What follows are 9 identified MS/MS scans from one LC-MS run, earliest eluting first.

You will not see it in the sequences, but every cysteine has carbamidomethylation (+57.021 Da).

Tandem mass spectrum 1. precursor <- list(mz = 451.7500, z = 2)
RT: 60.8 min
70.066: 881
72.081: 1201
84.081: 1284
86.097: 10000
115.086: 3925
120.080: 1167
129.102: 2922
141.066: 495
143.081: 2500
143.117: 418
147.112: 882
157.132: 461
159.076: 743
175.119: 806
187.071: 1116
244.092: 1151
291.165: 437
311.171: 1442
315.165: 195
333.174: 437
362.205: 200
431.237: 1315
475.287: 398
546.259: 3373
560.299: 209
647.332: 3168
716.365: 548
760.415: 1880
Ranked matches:
1) AALSNIADK - high
Chemical formula: C38H67N11O14 | Species: Pseudomonas putida
Annotation:
imm K-NH3 84.08
imm L/I 86.10
a2+ 115.09
y1-H2O+ 129.10
b2+ 143.08
y1+ 147.11
internal AD-CO 159.08
internal AD 187.07
y3-H2O+ 315.17
y3+ 333.17
y5+ 560.30
y6+ 647.33
y7+ 760.42

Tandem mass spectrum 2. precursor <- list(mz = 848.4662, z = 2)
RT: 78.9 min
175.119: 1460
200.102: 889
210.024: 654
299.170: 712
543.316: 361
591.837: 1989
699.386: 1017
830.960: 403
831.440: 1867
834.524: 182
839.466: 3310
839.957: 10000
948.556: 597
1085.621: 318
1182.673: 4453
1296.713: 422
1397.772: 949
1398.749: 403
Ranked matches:
1) QAVTNPHNTLFAVKR - high
Chemical formula: C75H122N24O21 | Species: Pseudomonas putida
Annotation:
y1+ 175.12
b2+ 200.10
b3+ 299.17
y9++ 543.32
y10++ 591.84
y12++ 699.39
y7+ 834.52
parent-H2O++ 839.47
parent-NH3++ 839.96
y8+ 948.56
y9+ 1085.62
y10+ 1182.67
y11+ 1296.71
y12+ 1397.77

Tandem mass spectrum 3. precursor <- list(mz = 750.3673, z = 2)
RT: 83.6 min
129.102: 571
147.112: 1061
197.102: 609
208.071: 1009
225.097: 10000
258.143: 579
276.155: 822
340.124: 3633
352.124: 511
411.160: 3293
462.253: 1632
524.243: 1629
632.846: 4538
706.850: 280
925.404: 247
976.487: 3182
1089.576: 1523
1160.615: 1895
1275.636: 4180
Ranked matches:
1) SHDALSENALSVEK - high
Chemical formula: C62H102N18O25 | Species: Pseudomonas putida
Annotation:
y1-H2O+ 129.10
y1+ 147.11
a2+ 197.10
b2+ 225.10
y2-H2O+ 258.14
y2+ 276.16
b3+ 340.12
b4+ 411.16
y4+ 462.25
b5+ 524.24
y13++ 706.85
b9+ 925.40
y9+ 976.49
y10+ 1089.58
y11+ 1160.62
y12+ 1275.64

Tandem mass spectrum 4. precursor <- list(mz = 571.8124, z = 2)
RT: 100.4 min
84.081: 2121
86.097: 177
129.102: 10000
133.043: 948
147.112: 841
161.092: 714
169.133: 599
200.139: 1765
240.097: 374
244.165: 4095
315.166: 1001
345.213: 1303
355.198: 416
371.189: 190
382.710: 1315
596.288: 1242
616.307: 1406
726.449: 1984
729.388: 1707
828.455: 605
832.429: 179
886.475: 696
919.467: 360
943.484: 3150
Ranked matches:
1) AKDVLGWEPK - high
Chemical formula: C53H83N13O15 | Species: Pseudomonas putida
Annotation:
imm K-NH3 84.08
imm L/I 86.10
y1-H2O+ 129.10
y1+ 147.11
b2+ 200.14
y2+ 244.17
b3+ 315.17
y3-H2O+ 355.20
y5+ 616.31
y6+ 729.39
y7+ 828.46
y8+ 943.48
Apparently also in the isolation window: TSGGRHPVSPWGFPTK (3+, m/z 570.96): y3+ 345.21, b6+ 596.29, y7+ 832.43, y8+ 919.47

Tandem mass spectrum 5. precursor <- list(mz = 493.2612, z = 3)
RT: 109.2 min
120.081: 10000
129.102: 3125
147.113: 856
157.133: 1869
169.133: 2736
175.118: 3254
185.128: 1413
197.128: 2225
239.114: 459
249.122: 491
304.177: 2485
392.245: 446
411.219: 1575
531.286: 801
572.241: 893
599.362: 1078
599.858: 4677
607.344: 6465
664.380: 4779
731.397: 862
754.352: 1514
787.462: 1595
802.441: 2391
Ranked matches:
1) THTTMISVPVTYK - fairly high
Chemical formula: C66H108N16O20S | Species: Pseudomonas putida
Annotation:
y1-H2O+ 129.10
y1+ 147.11
b2+ 239.11
y5++ 304.18
y3+ 411.22
b5+ 572.24
y5+ 607.34
b7-H2O+ 754.35

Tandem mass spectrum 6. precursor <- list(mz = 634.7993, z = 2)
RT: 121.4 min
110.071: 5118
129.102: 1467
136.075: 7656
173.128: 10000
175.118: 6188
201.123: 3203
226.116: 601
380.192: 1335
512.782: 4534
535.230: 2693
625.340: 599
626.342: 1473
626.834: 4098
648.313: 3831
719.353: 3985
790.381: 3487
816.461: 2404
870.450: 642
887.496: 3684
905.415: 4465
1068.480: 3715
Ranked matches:
1) SLYDAAIEACR - high
Chemical formula: C53H85N15O19S | Species: Pseudomonas putida
Annotation:
imm Y 136.08
a2+ 173.13
y1+ 175.12
b2+ 201.12
y4+ 535.23
y5+ 648.31
y6+ 719.35
y7+ 790.38
y8+ 905.42
y9+ 1068.48

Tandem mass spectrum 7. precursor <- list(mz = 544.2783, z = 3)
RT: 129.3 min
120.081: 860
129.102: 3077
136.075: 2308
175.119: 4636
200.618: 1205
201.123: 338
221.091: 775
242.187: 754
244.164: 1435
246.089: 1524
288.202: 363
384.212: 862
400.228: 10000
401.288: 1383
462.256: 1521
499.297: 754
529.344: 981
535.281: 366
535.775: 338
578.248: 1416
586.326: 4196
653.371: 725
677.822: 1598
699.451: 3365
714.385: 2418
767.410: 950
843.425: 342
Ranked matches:
1) MNVQTTLEQSVPQR - high
Chemical formula: C67H115N21O24S | Species: Pseudomonas putida
Annotation:
y1+ 175.12
y3++ 200.62
b2+ 246.09
y3+ 400.23
y4+ 499.30
y5+ 586.33
y6+ 714.39
y7+ 843.43

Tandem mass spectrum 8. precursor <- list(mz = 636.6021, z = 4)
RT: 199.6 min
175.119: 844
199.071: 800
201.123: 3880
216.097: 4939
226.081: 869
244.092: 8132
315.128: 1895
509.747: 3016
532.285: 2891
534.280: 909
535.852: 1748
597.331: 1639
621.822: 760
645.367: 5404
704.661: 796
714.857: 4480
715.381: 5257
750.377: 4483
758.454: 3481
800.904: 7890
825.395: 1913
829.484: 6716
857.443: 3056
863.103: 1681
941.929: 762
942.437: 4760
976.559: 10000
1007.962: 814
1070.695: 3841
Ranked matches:
1) NEALARPVLTSSNTLFAILDNKR - fairly high
Chemical formula: C111H187N33O35 | Species: Pseudomonas putida
Annotation:
y1+ 175.12
a2+ 216.10
b2-H2O+ 226.08
b2+ 244.09
b3+ 315.13
y4+ 532.29
y5+ 645.37
y6+ 758.45
y7+ 829.48
y8+ 976.56

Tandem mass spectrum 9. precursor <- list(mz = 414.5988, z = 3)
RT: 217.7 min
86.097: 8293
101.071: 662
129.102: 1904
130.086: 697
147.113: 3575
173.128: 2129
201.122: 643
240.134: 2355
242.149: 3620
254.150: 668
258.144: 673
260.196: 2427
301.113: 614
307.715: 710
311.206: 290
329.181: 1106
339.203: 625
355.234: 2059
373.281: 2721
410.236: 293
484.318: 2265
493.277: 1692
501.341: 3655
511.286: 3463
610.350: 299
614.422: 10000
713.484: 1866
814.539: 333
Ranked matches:
1) VGTVATVLQLLK - high
Chemical formula: C57H104N14O16 | Species: Pseudomonas putida
Annotation:
imm L/I 86.10
imm Q 101.07
a2+ 129.10
y1-NH3+ 130.09
y1+ 147.11
internal TV-CO 173.13
internal TV 201.12
b3-H2O+ 240.13
internal LQ 242.15
b3+ 258.14
y2+ 260.20
y5++ 307.72
internal GTVA 329.18
b4-H2O+ 339.20
internal LQL 355.23
y3+ 373.28
b5-H2O+ 410.24
y4-NH3+ 484.32
y4+ 501.34
b6-H2O+ 511.29
b7-H2O+ 610.35
y5+ 614.42
y6+ 713.48
y7+ 814.54

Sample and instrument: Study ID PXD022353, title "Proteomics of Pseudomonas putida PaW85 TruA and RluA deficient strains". The analysed material came from Pseudomonas putida KT2440. Recorded for this sample: strain: PaW85 (KT2440 isogenic); material: whole cells; genotype: rluA deletion; medium: M9 glucose + casamino acids; time: mid-log phase. Protein cleavage by trypsin. The mass spectrometer was LTQ Orbitrap XL.